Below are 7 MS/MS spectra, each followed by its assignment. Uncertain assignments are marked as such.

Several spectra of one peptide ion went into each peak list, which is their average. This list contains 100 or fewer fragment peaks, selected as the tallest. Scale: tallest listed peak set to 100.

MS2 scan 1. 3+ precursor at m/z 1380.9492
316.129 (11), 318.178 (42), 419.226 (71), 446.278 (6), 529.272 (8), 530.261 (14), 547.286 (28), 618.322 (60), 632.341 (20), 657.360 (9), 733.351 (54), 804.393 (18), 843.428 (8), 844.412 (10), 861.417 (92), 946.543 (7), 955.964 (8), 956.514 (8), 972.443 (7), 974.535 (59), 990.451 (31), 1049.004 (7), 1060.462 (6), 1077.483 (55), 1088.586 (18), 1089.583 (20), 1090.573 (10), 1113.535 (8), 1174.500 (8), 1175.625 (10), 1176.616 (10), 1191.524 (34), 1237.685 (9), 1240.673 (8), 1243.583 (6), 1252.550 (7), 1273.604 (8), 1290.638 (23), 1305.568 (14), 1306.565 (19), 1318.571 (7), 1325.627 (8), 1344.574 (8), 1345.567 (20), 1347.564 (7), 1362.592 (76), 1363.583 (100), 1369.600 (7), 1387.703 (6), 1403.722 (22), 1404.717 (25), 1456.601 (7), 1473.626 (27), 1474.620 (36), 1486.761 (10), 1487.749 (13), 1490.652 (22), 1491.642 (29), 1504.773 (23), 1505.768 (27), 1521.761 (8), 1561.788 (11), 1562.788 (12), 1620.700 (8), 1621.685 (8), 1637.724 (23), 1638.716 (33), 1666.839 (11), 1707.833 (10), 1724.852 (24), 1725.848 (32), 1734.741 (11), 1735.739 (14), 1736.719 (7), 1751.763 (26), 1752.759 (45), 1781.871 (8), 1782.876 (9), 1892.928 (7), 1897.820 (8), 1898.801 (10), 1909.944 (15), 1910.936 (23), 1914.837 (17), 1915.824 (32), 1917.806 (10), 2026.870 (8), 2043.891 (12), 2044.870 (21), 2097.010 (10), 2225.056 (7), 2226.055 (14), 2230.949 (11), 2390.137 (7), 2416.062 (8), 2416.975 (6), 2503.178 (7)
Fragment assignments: 419.226 y4, 547.286 y5, 618.322 y6, 733.351 y7, 804.393 y8, 861.417 y9, 990.451 y10, 1077.483 y11, 1191.524 y12, 1305.568 y13, 1362.592 y14, 1490.652 y15, 1637.724 y16, 1752.759 y17, 1915.824 y18, 2044.870 y19, 2230.949 y20, 2416.062 y22, 1318.571 y24^2, 318.178 b3, 446.278 b4, 632.341 b6, 974.535 b9, 1089.583 b10, 1176.616 b11, 1404.717 b13, 1505.768 b14, 1562.788 b15, 1725.848 b16, 1782.876 b17, 1910.936 b18, 955.964 b18^2, 2097.010 b19, 1049.004 b19^2, 2226.055 b20, 1113.535 b20^2, 1252.550 b22^2, 529.272 y5-18, 530.261 y5-17, 972.443 y10-18, 1060.462 y11-17, 1174.500 y12-17, 1344.574 y14-18, 1345.567 y14-17, 1473.626 y15-17, 1620.700 y16-17, 1734.741 y17-18, 1735.739 y17-17, 1897.820 y18-18, 1898.801 y18-17, 2026.870 y19-18, 1474.620 y27-17^2, 843.428 b8-18, 844.412 b8-17, 956.514 b9-18, 1273.604 b12-18, 1387.703 b13-17, 1487.749 b14-18, 1707.833 b16-18, 1892.928 b18-18, 1243.583 b22-18^2, 946.543 a9, 316.129 WE internal, 1090.573 b10 M+1, 1306.565 y13 M+1, 1363.583 y14 M+1, 1491.642 y15 M+1, 1621.685 y16-17 M+1, 1638.716 y16 M+1, 1736.719 y17-17 M+1
First choice: LGFKGETQIN(deam)SDLTGYGQWEYN(deam)FQGNNSEGADAQTGNK (confidence 0.55); else LGFKGETQIN(deam)SDLTGYGQWEYNFQGN(deam)NSEGADAQTGNK (confidence 0.30); else LGFKGETQINSDLTGYGQ(deam)WEYN(deam)FQGNNSEGADAQTGNK (confidence 0.10)
The peaks do not settle the modification site.
Species: Escherichia coli

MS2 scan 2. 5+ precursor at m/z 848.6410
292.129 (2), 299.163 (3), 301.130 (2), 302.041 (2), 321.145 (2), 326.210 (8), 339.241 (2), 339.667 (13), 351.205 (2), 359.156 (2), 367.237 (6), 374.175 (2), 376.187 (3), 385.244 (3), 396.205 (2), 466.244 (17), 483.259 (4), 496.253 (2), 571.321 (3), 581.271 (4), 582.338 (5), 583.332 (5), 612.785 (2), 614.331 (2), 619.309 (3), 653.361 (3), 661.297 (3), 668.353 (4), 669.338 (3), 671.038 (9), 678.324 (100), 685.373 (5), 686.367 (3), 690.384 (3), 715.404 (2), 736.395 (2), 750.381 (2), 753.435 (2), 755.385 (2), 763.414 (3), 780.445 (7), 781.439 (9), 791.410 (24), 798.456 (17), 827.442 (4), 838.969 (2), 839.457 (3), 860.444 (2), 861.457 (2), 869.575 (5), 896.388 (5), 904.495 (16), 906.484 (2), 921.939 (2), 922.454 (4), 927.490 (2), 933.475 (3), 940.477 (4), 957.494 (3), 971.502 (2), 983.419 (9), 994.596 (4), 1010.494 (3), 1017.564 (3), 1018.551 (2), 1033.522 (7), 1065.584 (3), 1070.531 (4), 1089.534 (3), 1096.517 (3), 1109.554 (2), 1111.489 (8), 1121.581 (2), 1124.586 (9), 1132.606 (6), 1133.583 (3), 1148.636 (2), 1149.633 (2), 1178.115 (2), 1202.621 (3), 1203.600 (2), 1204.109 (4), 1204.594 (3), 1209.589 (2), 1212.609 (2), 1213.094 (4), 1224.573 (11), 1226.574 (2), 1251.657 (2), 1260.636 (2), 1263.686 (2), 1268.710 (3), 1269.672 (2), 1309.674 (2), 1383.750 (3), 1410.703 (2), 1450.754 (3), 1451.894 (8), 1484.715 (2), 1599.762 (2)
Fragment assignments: 466.244 y3, 581.271 y4, 678.324 y5, 339.667 y5^2, 791.410 y6, 396.205 y6^2, 904.495 y7, 1017.564 y8, 1132.606 y9, 957.494 y16^2, 1121.581 y19^2, 1178.115 y20^2, 1251.657 y21^2, 385.244 b4, 571.321 b5, 685.373 b6, 798.456 b7, 994.596 b9, 1065.584 b10, 661.297 y5-17, 367.237 b4-18, 668.353 b6-17, 780.445 b7-18, 781.439 b7-17, 1148.636 b11-18, 1149.633 b11-17, 1263.686 b12-17, 292.129 YQ internal, 301.130 WN internal, 359.156 ATAD internal, 376.187 DFI internal, 483.259 PVATN internal, 686.367 b6 M+1, 1018.551 y8 M+1
First choice: LATVWNIPVATNVATADFIIQSPHFN(deam)DAVDILIPDYQR (confidence 0.90)
Cleavages seen: 17 of 37 | Species: Escherichia coli

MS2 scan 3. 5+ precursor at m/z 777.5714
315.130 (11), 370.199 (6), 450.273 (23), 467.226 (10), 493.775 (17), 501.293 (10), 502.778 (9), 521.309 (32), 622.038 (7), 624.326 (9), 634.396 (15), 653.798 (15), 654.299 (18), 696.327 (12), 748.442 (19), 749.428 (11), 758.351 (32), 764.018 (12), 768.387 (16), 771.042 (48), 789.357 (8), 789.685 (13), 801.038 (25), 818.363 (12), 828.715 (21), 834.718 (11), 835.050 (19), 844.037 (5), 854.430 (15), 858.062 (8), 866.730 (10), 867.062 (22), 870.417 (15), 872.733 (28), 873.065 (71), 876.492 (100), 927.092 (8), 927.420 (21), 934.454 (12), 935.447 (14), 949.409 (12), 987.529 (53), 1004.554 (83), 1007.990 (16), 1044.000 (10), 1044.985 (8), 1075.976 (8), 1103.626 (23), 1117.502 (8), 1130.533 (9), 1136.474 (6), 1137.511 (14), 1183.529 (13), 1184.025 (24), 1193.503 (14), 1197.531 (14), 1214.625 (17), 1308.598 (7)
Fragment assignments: 450.273 y4, 521.309 y5, 634.396 y6, 748.442 y7, 876.492 y9, 1004.554 y10, 502.778 y10^2, 1103.626 y11, 501.293 b4, 624.326 b10^2, 1044.000 b18^2, 696.327 b18^3, 758.351 b20^3, 835.050 b22^3, 987.529 y10-17, 370.199 b3-18
First choice: LHHIMLDIHHAC(cam)VEHGGEGEQ(deam)TN(deam)YVQGANIAGFVK (confidence 0.90)
Cleavages seen: 12 of 34 | Species: Escherichia coli

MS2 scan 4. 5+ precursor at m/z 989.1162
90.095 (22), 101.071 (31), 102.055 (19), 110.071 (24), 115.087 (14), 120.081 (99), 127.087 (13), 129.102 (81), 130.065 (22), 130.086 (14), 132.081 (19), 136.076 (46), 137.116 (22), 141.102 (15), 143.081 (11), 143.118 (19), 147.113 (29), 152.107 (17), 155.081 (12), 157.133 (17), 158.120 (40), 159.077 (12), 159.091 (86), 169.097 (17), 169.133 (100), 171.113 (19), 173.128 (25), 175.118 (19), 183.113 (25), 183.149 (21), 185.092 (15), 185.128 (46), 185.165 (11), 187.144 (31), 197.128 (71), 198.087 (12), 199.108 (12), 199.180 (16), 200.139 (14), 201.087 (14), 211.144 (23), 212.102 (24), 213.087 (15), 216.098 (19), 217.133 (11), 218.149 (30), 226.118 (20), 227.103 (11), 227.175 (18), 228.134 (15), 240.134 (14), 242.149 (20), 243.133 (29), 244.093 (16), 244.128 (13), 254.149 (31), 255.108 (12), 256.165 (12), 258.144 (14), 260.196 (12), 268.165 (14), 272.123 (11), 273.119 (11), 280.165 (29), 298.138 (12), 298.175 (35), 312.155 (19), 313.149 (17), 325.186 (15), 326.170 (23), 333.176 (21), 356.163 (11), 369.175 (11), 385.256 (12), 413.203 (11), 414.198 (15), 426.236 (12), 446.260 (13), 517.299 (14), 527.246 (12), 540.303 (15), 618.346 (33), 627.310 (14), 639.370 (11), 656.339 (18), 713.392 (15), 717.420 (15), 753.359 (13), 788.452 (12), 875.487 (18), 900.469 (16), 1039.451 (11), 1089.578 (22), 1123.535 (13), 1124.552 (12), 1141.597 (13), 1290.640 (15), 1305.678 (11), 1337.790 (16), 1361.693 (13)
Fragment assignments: 147.113 y1, 218.149 y2, 333.176 y3, 446.260 y4, 517.299 y5, 618.346 y6, 717.420 y7, 788.452 y8, 875.487 y9, 1089.578 y11, 1361.693 y14, 1290.640 y24^2, 326.170 b3, 639.370 b6, 129.102 y1-18, 130.086 y1-17, 200.139 y2-18, 540.303 b10-17^2, 298.175 a3, 240.134 SAV-18 internal, 255.108 GNT-18 internal, 258.144 SAV internal, 273.119 GNT internal, 312.155 DPV internal, 413.203 DPVT internal, 101.071 immonium Q, 102.055 immonium E, 110.071 immonium H, 120.081 immonium F, 159.091 immonium W
First choice: LDPVTLEVTKAIHN(deam)DLKPFGATINNTTQTLWFGNTVN(deam)SAVTAIDAK (confidence 0.30); else LDPVTLEVTKAIHNDLKPFGATINN(deam)TTQTLWFGNTVN(deam)SAVTAIDAK (confidence 0.25); else LDPVTLEVTKAIHNDLKPFGATIN(deam)NTTQTLWFGNTVN(deam)SAVTAIDAK (confidence 0.20); else other (confidence 0.25)
The peaks do not settle the modification site.

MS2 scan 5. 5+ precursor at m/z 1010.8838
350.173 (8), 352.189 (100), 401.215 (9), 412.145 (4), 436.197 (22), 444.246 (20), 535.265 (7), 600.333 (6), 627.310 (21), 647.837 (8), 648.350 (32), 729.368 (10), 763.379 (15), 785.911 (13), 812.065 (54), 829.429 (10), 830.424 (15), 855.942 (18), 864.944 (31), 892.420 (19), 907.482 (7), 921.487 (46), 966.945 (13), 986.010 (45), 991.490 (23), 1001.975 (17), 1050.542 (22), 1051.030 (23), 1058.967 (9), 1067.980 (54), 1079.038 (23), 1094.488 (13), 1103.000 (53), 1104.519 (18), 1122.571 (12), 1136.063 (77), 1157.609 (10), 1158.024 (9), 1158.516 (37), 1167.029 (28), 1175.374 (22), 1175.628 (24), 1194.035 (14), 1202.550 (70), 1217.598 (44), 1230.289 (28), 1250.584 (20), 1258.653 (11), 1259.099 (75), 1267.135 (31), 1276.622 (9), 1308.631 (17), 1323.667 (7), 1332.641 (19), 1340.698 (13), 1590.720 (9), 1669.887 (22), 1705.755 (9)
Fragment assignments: 436.197 y3, 535.265 y4, 648.350 y5, 763.379 y6, 892.420 y7, 991.490 y8, 1332.641 y11, 1590.720 y13, 1705.755 y14, 966.945 y16^2, 1103.000 y19^2, 1167.029 y20^2, 1202.550 y21^2, 1259.099 y22^2, 1308.631 y23^2, 444.246 b4, 600.333 b6, 1157.609 b11, 647.837 b12^2, 729.368 b13^2, 785.911 b14^2, 829.429 b15^2, 864.944 b16^2, 921.487 b17^2, 986.010 b18^2, 1079.038 b20^2, 1058.967 y18-17^2, 1094.488 y19-17^2, 1158.024 y20-18^2, 1158.516 y20-17^2, 1194.035 y21-17^2, 1250.584 y22-17^2, 855.942 b16-18^2
First choice: KVTDGVVTDEIHYLSAIEEGN(deam)YVIAQANSNLDEEGHFVEDLVTC(cam)R (confidence 0.55); else KVTDGVVTDEIHYLSAIEEGNYVIAQAN(deam)SNLDEEGHFVEDLVTC(cam)R (confidence 0.35); else KVTDGVVTDEIHYLSAIEEGNYVIAQANSN(deam)LDEEGHFVEDLVTC(cam)R (confidence 0.10)
The peaks do not settle the modification site.
Species: Escherichia coli

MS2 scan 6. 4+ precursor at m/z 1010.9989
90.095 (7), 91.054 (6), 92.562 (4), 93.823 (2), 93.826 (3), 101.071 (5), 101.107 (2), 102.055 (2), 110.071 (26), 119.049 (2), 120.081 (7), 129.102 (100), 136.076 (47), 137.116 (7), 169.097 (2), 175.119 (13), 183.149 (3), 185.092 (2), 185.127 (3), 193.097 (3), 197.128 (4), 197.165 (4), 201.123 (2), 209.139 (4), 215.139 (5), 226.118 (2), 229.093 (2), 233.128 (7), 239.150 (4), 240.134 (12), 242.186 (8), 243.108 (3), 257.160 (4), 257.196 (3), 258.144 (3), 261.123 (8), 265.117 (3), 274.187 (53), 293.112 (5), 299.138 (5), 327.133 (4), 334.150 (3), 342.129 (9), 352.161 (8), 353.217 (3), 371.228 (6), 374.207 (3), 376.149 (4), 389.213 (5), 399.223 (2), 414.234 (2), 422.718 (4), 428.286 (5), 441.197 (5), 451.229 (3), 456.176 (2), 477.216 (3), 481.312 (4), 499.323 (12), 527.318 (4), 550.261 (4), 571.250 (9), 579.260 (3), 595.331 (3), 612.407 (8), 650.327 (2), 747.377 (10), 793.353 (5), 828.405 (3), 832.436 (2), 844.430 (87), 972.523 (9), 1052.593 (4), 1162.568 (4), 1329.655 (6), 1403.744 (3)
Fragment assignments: 175.119 y1, 274.187 y2, 389.213 y3, 650.327 y5, 747.377 y6, 844.430 y7, 422.718 y7^2, 972.523 y8, 1329.655 y11, 242.186 b2, 499.323 b4, 612.407 b5, 1052.593 b9, 595.331 b10^2, 1403.744 b12, 832.436 b14^2, 257.160 y2-17, 481.312 b4-18, 233.128 PY-28 internal, 240.134 KE-18 internal, 257.196 KK internal, 258.144 KE internal, 261.123 PY internal, 265.117 TY internal, 293.112 YE internal, 299.138 YY-28 internal, 327.133 YY internal, 342.129 PDE internal, 352.161 HVD internal, 353.217 KEI-18 internal, 371.228 KEI internal, 374.207 PYL internal, 376.149 DPY internal, 441.197 PDEV internal, 451.229 VHVD internal, 456.176 YYE internal, 477.216 PYLC internal, 571.250 PPFND internal, 101.071 immonium Q, 101.107 immonium K, 102.055 immonium E, 110.071 immonium H, 120.081 immonium F, 136.076 immonium Y
First choice: LKKEIPDEVHVDPYLCTYYYEINN(deam)QKPPFNDVR (confidence 0.50); else LKKEIPDEVHVDPYLCTYYYEIN(deam)NQKPPFNDVR (confidence 0.40)
The peaks do not settle the modification site.
Species: Escherichia coli

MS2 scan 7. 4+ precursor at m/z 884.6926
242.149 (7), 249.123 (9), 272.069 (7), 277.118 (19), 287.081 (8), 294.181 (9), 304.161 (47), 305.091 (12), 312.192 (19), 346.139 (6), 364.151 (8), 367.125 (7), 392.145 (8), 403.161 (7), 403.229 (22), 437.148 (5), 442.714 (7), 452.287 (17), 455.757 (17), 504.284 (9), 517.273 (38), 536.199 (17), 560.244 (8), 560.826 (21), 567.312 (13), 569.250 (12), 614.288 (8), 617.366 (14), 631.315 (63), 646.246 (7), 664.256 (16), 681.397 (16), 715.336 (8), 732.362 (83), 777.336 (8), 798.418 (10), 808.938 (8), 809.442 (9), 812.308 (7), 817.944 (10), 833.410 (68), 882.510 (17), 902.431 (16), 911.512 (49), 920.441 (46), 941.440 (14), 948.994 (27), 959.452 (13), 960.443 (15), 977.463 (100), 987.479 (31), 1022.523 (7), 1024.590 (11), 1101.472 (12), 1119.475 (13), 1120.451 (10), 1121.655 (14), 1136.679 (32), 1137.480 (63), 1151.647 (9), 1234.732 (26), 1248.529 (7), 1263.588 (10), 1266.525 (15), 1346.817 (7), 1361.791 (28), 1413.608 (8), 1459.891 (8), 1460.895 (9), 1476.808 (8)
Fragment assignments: 304.161 y2, 403.229 y3, 517.273 y4, 631.315 y5, 732.362 y6, 833.410 y7, 920.441 y8, 977.463 y9, 569.250 y10^2, 1266.525 y11, 1413.608 y12, 1136.679 b10, 617.366 b11^2, 1346.817 b12, 1459.891 b13, 614.288 y5-17, 715.336 y6-17, 902.431 y8-18, 959.452 y9-18, 960.443 y9-17, 1119.475 y10-18, 560.244 y10-18^2, 1248.529 y11-18, 242.149 LQ internal, 249.123 TF internal, 277.118 FE internal, 287.081 C(cam)GS-18 internal, 294.181 PIT-18 internal, 305.091 C(cam)GS internal, 312.192 PIT internal, 346.139 TFD-18 internal, 364.151 TFD internal, 392.145 DFE internal, 437.148 FEC(cam) internal, 452.287 PLLQ internal, 567.312 PLLQN(deam) internal, 1460.895 b13 M+1
First choice: LIPITSQNRIPLLQN(deam)GTFDFEC(cam)GSTTNNVER (confidence 0.99)
Cleavages seen: 15 of 30 | Species: Escherichia coli

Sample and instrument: Organism of origin: Escherichia coli. Acquired with HCD fragmentation.